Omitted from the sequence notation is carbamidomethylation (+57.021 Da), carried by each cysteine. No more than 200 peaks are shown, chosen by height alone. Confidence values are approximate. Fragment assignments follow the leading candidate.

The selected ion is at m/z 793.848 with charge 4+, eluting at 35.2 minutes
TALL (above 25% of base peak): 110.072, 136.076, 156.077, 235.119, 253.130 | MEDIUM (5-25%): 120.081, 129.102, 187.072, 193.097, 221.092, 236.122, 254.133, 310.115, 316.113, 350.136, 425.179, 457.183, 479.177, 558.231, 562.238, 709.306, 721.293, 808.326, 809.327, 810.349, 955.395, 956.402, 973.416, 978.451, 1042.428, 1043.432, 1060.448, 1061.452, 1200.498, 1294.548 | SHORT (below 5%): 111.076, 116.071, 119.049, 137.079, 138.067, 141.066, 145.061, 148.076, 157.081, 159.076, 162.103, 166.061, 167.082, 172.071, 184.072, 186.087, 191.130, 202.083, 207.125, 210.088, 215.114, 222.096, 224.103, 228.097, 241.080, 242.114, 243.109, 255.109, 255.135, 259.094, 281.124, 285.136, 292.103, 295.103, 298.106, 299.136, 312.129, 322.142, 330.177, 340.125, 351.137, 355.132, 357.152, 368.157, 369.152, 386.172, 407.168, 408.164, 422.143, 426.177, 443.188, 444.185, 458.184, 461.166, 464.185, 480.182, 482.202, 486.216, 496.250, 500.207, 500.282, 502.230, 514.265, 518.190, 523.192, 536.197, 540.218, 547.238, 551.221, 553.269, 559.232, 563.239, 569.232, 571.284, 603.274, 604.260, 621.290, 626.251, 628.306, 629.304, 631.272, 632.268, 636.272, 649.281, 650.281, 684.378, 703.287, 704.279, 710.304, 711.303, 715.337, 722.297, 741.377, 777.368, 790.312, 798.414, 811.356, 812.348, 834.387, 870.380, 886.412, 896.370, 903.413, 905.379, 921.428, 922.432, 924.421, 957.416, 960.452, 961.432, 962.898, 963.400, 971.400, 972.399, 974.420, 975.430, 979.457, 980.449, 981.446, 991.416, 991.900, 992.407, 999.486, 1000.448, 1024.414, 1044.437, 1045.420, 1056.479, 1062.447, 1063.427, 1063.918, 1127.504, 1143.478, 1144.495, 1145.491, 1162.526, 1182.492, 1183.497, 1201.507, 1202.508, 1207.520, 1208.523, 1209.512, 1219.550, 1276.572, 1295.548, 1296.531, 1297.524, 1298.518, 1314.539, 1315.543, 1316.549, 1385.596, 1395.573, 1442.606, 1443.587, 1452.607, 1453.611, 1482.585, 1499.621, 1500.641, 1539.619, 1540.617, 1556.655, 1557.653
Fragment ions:
156.08 → y1
253.13 → y2
368.16 → y3
425.18 → y4
562.24 → y5
709.31 → y6
810.35 → y7
973.42 → y8
1060.45 → y9
1207.52 → y10
604.26 → y10 2+
1294.55 → y11
1452.61 → y13
221.09 → b2
350.14 → b3
479.18 → b4
536.20 → b5
649.28 → b6
921.43 → b9
978.45 → b10
1219.55 → b13
1276.57 → b14
138.07 → y1-H2O
235.12 → y2-H2O
407.17 → y4-H2O
1042.43 → y9-H2O
896.37 → y18-NH3 2+
461.17 → b4-H2O
518.19 → b5-H2O
631.27 → b6-H2O
903.41 → b9-H2O
960.45 → b10-H2O
961.43 → b10-NH3
193.10 → a2
322.14 → a3
621.29 → a6
141.07 → internal GT-H2O
145.06 → internal GS
159.08 → internal GT
172.07 → internal NG
184.07 → internal GSG-H2O
186.09 → internal AN
187.07 → internal GE
202.08 → internal GSG
224.10 → internal SGP-H2O
241.08 → internal EE-H2O
242.11 → internal SGP
243.11 → internal GAN
259.09 → internal EE
285.14 → internal FH
299.14 → internal GSGP
310.12 → internal HGD
316.11 → internal GEE
330.18 → internal KGSG
443.19 → internal PSGGSG
457.18 → internal FHGD
110.07 → imm. H
120.08 → imm. F
136.08 → imm. Y
111.08 → imm. H isotope
137.08 → imm. Y isotope
157.08 → y1 isotope
222.10 → b2 isotope
236.12 → y2-H2O isotope
254.13 → y2 isotope
255.14 → y2 2nd isotope
351.14 → b3 isotope
458.18 → internal FHGD isotope
480.18 → b4 isotope
563.24 → y5 isotope
650.28 → b6 isotope
710.30 → y6 isotope
711.30 → y6 2nd isotope
811.36 → y7 isotope
922.43 → b9 isotope
974.42 → y8 isotope
975.43 → y8 2nd isotope
979.46 → b10 isotope
1043.43 → y9-H2O isotope
1044.44 → y9-H2O 2nd isotope
1061.45 → y9 isotope
1062.45 → y9 2nd isotope
1208.52 → y10 isotope
1295.55 → y11 isotope
1453.61 → y13 isotope
Interpretation: YGEEGLKGSGPSGGSGGGANGTSFSYTFHGDPH as its M+1 isotope, 80%; YGEEGLKGSGPSGGSGGGAN[Deamidated]GTSFSYTFHGDPH, 10%
Protein: DnaJ homolog subfamily B member 1 (DNAJB1, P25685)
Organism: Homo sapiens

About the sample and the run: The analysed material came from Homo sapiens. These are HCD spectra.